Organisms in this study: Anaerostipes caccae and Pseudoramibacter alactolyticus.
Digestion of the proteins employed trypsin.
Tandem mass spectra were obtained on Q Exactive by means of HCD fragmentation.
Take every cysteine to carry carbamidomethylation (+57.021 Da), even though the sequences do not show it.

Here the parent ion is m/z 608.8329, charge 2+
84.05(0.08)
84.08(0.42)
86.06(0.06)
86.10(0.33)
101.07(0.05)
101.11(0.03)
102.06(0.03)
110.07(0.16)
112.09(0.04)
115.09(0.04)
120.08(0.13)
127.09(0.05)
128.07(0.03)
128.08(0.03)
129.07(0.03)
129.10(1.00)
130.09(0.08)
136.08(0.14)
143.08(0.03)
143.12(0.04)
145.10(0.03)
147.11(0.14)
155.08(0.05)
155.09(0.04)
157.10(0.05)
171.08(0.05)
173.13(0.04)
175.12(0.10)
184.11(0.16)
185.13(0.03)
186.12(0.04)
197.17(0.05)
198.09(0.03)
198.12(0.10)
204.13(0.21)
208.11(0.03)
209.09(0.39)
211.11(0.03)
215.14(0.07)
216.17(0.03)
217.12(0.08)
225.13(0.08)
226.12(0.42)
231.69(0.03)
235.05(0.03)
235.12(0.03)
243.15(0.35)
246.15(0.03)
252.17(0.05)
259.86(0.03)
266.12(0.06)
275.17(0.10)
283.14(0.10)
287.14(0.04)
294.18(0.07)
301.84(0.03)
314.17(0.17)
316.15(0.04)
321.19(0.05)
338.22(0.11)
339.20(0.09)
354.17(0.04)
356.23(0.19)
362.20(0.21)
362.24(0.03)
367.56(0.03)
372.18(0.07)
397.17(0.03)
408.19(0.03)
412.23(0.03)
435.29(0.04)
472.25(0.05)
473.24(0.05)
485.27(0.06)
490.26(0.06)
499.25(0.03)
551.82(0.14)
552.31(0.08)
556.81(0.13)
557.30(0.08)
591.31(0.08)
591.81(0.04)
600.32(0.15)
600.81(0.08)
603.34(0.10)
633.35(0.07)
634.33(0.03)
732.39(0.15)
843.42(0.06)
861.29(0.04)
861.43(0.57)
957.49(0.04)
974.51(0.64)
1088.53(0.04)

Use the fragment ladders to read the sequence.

The precursor is at m/z 608.8329, its charge is 2+, and its neutral mass is 1215.651 Da.

The y ions, taken from the C-terminus, build up from water plus a proton (19.018):
y1 147.11: +128.09 = K
y2 204.13: +57.02 = G
y3 275.17: +71.04 = A
y4 362.20: +87.03 = S
y5 490.26: +128.06 = Q
y6 603.34: +113.08 = L/I
y7 732.39: +129.05 = E
y8 861.43: +129.04 = E
y9 974.51: +113.08 = L/I
Step from the final y ion to the whole peptide (MH+): 242.15 = a gap that fits K + N (order open)

Beginning at a proton (1.007), read the b ions from the N-terminus:
b2 243.15: +242.14 = a gap that fits E + L/I, or K + N (order open)
b3 356.23: +113.08 = L/I
b4 485.27: +129.04 = E

Sequence with mass gaps: <242.14>LEELQSAGK. Mass does not tell L from I, so L stands for either.

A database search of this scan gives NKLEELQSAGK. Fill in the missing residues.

NK weighs 242.138, for the gap of 242.14.
Total: 1215.646 Da calculated, 1215.651 Da from the precursor.

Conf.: confident
Fragment annotation: 129.10 = y1-H2O, 974.51 = y9, 861.43 = y8, 84.08 = K-NH3 immonium, 226.12 = b2-NH3, 243.15 = b2, 86.10 = L/I immonium, 362.20 = y4, 204.13 = y2, 356.23 = b3, 600.32 = prec-NH3²⁺, 732.39 = y7, 147.11 = y1, 551.82 = y10²⁺, 338.22 = b3-H2O, 603.34 = y6, 275.17 = y3, 339.20 = b3-NH3, 84.05 = E-H2O immonium, 130.09 = y1-NH3, 225.13 = b2-H2O, 372.18 = int LEE, 490.26 = y5, 485.27 = b4, 843.42 = y8-H2O, 101.07 = Q immonium, 473.24 = y5-NH3, 472.25 = y5-H2O, 186.12 = y2-H2O, 957.49 = y9-NH3, 129.07 = int AG, 102.06 = E immonium, 101.11 = K immonium